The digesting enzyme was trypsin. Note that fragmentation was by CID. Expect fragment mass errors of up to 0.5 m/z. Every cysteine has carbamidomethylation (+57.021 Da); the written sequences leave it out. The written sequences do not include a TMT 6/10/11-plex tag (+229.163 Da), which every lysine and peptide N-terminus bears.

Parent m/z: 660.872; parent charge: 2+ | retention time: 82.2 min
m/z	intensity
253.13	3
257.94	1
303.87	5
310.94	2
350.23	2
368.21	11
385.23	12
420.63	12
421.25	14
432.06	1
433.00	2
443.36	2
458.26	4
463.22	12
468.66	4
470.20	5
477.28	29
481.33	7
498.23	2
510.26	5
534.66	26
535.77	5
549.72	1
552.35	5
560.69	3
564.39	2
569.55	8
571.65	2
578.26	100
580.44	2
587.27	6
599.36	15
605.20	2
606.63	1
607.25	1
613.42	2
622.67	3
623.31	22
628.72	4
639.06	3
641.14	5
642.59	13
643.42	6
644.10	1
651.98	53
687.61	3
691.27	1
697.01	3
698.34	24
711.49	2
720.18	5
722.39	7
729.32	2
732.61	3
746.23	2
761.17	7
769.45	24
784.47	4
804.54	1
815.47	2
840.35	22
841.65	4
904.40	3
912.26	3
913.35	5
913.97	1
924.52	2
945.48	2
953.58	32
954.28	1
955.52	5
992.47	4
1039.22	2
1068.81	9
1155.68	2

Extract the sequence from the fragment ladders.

Precursor neutral mass is 1319.729 Da (m/z 660.872, charge state 2+).

y series (read from the C-terminus; start 19.018, water plus a proton):
y2 253.13: +234.11 = a mass that would fit A + Y, or F + S, or H + P, or M(+15.99) + S
y3 368.21: +115.08 = D
y4 481.33: +113.12 = L/I
y5 552.35: +71.02 = A
y6 623.31: +70.96 = A
y7 722.39: +99.08 = V
y 992.47: +270.08 = a mass that would fit N + R
What is left from the last y ion to MH+: 328.27 = V with the terminal +229.16

Take a proton (1.007) as the start and read the b series from the N-terminus:
b 599.36: +598.35 = an unread stretch
b 698.34: +98.98 = V
b 769.45: +71.11 = A
b 953.58: +184.13 = a mass that would fit A + L/I, or P + S
b 1068.81: +115.23 = D
b 1155.68: +86.87 = S
Gap between the last b ion and the whole peptide (MH+, less water): 147.05 = F

Putting the steps together: V[270.08 Da]VAALDSF. This is not a full sequence. Each L may be isoleucine.

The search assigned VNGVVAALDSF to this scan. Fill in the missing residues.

Gap 270.08 -> NGV (270.133)
Its calculated mass is 1319.729 Da, and the precursor gives 1319.729.

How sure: near certain, 99%
Annotation: y2 253.13, y3 368.21, y4 481.33, y5 552.35, y6 623.31, y7 722.39, y10 992.47, b4 599.36, b5 698.34, b6 769.45, b8 953.58, b9 1068.81, b10 1155.68, y4-H2O 463.22, y6-H2O 605.20, p-H2O++ 651.98